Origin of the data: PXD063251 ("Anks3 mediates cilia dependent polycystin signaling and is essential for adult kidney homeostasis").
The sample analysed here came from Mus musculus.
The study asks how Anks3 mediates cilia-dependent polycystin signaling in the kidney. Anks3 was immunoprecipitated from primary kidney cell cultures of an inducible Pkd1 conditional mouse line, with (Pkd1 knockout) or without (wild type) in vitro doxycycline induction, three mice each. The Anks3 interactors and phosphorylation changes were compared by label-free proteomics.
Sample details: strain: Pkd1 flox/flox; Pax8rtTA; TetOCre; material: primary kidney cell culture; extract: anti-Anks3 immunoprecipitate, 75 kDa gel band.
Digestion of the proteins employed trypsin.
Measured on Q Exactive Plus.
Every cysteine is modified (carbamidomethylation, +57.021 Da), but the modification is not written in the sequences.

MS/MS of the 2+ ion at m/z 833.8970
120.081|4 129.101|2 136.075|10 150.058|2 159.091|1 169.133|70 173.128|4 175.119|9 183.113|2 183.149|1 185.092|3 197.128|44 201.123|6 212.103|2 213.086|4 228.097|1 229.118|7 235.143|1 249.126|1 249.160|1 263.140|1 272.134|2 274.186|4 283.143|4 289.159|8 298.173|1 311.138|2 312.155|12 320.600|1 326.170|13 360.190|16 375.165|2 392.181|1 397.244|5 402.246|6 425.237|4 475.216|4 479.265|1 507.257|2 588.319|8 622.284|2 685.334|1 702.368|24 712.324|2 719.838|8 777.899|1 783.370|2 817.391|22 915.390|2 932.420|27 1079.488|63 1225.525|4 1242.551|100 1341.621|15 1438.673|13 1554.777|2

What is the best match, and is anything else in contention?
IDPVYFDDNWLNR, near certain, 99%

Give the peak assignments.
1242.551: y9, 169.133: int PV-CO, 197.128: int PV, 932.420: y7, 702.368: y5, 817.391: y6, 360.190: int PVY, 1341.621: y10, 1438.673: y11, 326.170: b3, 312.155: int DPV, 136.075: imm. Y, 175.119: y1, 588.319: y4, 289.159: y2, 719.838: y11²⁺, 229.118: b2, 402.246: y3, 201.123: a2, 397.244: a4, 425.237: b4, 120.081: imm. F, 1225.525: y9-NH3, 283.143: int YF-CO, 213.086: int DP, 475.216: int DPVY, 185.092: int DP-CO, 622.284: int PVYFD, 272.134: y2-NH3, 311.138: int YF, 507.257: int PVYF, 915.390: y7-NH3, 263.140: int VY, 685.334: y5-NH3, 235.143: int VY-CO, 298.173: a3, 159.091: imm. W

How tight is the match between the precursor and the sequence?
The m/z should be 833.8966 in theory, so the error is +0.4 ppm.

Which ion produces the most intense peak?
For m/z 1242.551, the assignment is y9: the last 9 residues (YFDDNWLNR), charge 1+.

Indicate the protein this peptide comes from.
Protein Hook homolog 3 (Hook3, Q8BUK6), residues 48 to 60.